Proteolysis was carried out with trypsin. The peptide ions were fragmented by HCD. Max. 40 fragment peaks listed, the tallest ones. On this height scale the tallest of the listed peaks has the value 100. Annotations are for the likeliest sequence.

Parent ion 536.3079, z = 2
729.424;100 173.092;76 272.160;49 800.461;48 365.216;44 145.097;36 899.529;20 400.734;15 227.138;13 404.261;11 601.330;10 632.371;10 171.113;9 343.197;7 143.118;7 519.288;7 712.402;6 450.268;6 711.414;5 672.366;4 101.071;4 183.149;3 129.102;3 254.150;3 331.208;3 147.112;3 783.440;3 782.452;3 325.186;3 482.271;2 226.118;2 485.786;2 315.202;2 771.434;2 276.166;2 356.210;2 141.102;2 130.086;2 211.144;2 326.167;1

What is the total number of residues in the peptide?
10 residues in total.

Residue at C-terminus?
K, lysine.

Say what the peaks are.
147.11 [y1]; 404.26 [y3]; 519.29 [y4]; 632.37 [y5]; 729.42 [y6]; 365.22 [y6++]; 800.46 [y7]; 400.73 [y7++]; 899.53 [y8]; 450.27 [y8++]; 485.79 [y9++]; 173.09 [b2]; 272.16 [b3]; 343.20 [b4]; 129.10 [y1-H2O]; 130.09 [y1-NH3]; 711.41 [y6-H2O]; 712.40 [y6-NH3]; 356.21 [y6-H2O++]; 782.45 [y7-H2O]; 783.44 [y7-NH3]; 254.15 [b3-H2O]; 325.19 [b4-H2O]; 145.10 [a2]; 315.20 [a4]; 143.12 [AV-CO internal]; 171.11 [AV internal]; 183.15 [PL-CO internal]; 211.14 [PL internal]; 326.17 [PLD internal]; 482.27 [PLDR internal]

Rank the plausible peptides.
TAVAPLDRTK
Estimated probability: 90%
Close rivals: none

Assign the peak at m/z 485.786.
m/z 485.786: y9++, the last 9 residues (AVAPLDRTK), charge 2+.

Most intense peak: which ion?
The ion y6 accounts for m/z 729.424: the last 6 residues (PLDRTK), charge 1+.